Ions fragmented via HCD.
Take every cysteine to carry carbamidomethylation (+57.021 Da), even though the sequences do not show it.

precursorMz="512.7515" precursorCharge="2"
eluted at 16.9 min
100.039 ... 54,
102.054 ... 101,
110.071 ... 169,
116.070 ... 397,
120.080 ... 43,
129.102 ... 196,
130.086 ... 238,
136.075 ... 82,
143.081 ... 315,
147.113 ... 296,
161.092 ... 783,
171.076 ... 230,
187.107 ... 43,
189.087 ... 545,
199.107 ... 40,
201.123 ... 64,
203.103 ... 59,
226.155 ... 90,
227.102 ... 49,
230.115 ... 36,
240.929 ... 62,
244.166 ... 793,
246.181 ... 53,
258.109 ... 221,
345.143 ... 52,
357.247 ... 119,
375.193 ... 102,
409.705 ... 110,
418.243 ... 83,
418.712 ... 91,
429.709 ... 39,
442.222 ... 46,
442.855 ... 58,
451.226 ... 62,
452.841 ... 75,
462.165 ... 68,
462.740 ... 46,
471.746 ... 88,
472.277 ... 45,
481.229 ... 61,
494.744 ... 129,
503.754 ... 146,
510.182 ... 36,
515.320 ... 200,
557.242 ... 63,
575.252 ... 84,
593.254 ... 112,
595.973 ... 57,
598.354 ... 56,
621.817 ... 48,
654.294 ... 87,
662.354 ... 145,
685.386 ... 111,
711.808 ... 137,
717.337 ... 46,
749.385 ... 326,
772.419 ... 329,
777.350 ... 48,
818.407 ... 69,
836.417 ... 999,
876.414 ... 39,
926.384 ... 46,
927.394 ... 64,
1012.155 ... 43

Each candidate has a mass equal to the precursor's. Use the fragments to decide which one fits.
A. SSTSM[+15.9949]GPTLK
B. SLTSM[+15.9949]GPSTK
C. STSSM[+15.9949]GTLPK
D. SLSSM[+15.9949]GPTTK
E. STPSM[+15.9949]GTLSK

Choose C, STSSM[+15.9949]GTLPK.

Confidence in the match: very high, 99%
Assigned peaks: 836.417 = y8 | 244.166 = y2 | 161.092 = a2 | 189.087 = b2 | 772.419 = y8-CH4SO | 749.385 = y7 | 147.113 = y1 | 130.086 = y1-NH3 | 171.076 = b2-H2O | 258.109 = b3-H2O | 515.320 = y5 | 129.102 = y1-H2O | 662.354 = y6 | 357.247 = y3 | 685.386 = y7-CH4SO | 409.705 = y8-H2O++ | 375.193 = y7++ | 418.712 = y8++ | 226.155 = y2-H2O | 818.407 = y8-H2O | 598.354 = y6-CH4SO | 345.143 = b4-H2O | 717.337 = b8-CH4SO | 510.182 = b5